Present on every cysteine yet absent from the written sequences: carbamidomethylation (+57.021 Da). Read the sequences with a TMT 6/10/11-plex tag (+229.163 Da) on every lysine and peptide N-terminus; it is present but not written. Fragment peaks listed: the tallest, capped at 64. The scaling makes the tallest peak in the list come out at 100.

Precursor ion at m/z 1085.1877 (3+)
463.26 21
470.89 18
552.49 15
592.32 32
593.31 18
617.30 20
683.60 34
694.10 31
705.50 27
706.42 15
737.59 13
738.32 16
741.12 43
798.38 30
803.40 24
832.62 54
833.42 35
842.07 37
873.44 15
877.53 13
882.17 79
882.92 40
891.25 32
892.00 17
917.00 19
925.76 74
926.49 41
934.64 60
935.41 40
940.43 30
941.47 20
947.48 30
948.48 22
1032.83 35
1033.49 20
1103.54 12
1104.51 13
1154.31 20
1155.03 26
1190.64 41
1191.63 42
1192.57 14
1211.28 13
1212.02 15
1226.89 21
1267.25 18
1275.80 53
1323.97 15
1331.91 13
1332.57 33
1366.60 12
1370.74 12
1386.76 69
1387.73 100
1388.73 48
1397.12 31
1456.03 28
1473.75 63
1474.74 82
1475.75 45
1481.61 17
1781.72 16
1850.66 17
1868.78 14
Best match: DSGQWHYFDDNSVSPVNENQIESK (firm, 99%)
PTMs: only the fixed ones
Molecular formula: C136[13C]8H211N35[15N]2O49
Monoisotopic mass: 3252.5365 Da
Mass error: +1.5 ppm
Matched intensity: 40%
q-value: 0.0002
Protein: Ubiquitin carboxyl-terminal hydrolase 11 (USP11, P51784)
Protein's organism: Homo sapiens
Precursor neutral mass: 3252.541 Da
Order not shown by the fragments: D1-Q4, F8-D9, N11-V13, P15-V16, N17-E18, S23-K24
Peak identities: y2 463.26 | y3 592.32 | y4 705.50 | y5 833.42 | y6 947.48 | y8 1190.64 | y10 1386.76 | y10²⁺ 694.10 | y11 1473.75 | y11²⁺ 737.59 | b4 617.30 | b5 803.40 | b6 940.43 | b6²⁺ 470.89 | b7 1103.54 | b7²⁺ 552.49 | b9²⁺ 683.60 | b10²⁺ 741.12 | b13²⁺ 891.25 | b14²⁺ 934.64 | b16²⁺ 1032.83 | b18²⁺ 1154.31 | b19²⁺ 1211.28 | b21²⁺ 1331.91 | y4 iso1 706.42 | b6 iso1 941.47 | y6 iso1 948.48

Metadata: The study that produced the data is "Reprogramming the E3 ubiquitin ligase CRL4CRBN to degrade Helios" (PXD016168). Species: Homo sapiens. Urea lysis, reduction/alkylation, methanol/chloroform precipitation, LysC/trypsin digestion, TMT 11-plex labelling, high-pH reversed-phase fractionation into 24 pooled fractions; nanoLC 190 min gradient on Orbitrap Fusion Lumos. Cleavage enzyme: trypsin. The fragmentation method was CID, and the measurements were made on Orbitrap Fusion Lumos. Expect fragment mass errors of up to 0.5 m/z.